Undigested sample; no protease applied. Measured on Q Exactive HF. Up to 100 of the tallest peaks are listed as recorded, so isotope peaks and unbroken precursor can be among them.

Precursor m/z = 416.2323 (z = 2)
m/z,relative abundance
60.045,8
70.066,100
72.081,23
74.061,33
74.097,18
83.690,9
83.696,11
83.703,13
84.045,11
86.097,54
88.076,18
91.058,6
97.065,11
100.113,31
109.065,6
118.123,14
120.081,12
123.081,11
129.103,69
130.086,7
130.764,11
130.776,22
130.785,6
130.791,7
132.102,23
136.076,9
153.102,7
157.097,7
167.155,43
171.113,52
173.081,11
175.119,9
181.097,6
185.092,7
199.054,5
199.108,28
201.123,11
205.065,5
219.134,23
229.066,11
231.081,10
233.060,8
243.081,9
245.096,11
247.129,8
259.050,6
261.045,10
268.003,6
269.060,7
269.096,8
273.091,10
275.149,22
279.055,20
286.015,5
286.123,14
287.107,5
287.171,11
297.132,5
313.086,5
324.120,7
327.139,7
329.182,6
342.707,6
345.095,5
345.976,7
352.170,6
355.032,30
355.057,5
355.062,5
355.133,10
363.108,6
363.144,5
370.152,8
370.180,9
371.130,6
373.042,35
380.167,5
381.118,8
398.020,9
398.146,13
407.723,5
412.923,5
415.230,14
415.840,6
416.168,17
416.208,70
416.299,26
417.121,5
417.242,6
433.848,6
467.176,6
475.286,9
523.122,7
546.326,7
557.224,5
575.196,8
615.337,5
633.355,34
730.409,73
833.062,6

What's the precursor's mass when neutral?
The m/z less the proton mass (1.00728), all multiplied by 2, is 830.450 Da.

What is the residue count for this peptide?
Number of residues: 8.

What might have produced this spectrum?
TPSAKQSL (confidence 99%)

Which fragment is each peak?
60.045: immonium S
70.066: immonium P
74.061: a1
84.045: immonium Q-NH3
86.097: immonium L/I
132.102: y1
171.113: a2
181.097: b2-H2O
199.108: b2
201.123: y2-H2O
219.134: y2
287.171: int. SAK
329.182: y3-H2O
407.723: p-NH3(2+)
415.230: int. SAKQ
475.286: y4
546.326: y5
633.355: y6
730.409: y7

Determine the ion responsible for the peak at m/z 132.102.
mz=132.102; ion=y1; description=the last residue (L), charge 1+

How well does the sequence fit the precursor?
With a calculated m/z of 416.2322, the error comes to +0.3 ppm.